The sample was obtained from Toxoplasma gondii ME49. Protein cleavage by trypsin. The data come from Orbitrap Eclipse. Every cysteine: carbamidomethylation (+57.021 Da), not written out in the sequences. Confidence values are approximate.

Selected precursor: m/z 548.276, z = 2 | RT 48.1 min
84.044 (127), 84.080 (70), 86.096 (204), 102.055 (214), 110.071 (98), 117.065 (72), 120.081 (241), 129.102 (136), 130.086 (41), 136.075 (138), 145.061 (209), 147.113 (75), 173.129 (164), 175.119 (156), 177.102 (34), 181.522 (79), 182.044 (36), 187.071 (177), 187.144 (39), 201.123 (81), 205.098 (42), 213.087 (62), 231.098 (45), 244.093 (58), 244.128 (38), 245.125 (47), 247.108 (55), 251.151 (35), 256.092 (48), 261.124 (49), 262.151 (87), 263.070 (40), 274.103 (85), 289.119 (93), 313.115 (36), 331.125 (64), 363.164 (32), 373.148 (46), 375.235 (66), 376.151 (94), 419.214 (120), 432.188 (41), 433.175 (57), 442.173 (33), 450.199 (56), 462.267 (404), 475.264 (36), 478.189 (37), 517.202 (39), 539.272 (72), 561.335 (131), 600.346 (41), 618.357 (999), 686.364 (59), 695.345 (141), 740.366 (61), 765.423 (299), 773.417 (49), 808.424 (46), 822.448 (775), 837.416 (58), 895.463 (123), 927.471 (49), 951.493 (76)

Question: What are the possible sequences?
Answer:
- SGEGFGVSLSR: 0.99

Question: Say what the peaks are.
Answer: 84.044 [E-H2O immonium]; 86.096 [L/I immonium]; 102.055 [E immonium]; 117.065 [a_2]; 120.081 [F immonium]; 145.061 [b_2]; 173.129 [SL-CO internal]; 175.119 [y_1]; 177.102 [GF-CO internal]; 187.071 [GE internal]; 201.123 [SL internal]; 205.098 [GF internal]; 244.093 [GEG internal]; 244.128 [GVS internal]; 245.125 [y_2-NH3]; 256.092 [b_3-H2O]; 262.151 [y_2]; 274.103 [b_3]; 313.115 [b_4-H2O]; 331.125 [b_4]; 375.235 [y_3]; 450.199 [a_5]; 462.267 [y_4]; 478.189 [b_5]; 517.202 [b_6-H2O]; 539.272 [p-H2O^2]; 561.335 [y_5]; 600.346 [y_6-H2O]; 618.357 [y_6]; 765.423 [y_7]; 822.448 [y_8]; 951.493 [y_9]

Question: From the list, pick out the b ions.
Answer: b2, b3, b4 and b5.

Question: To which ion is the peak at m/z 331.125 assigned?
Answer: What appears at m/z 331.125 is b_4, namely the first 4 residues (SGEG), charge 1+.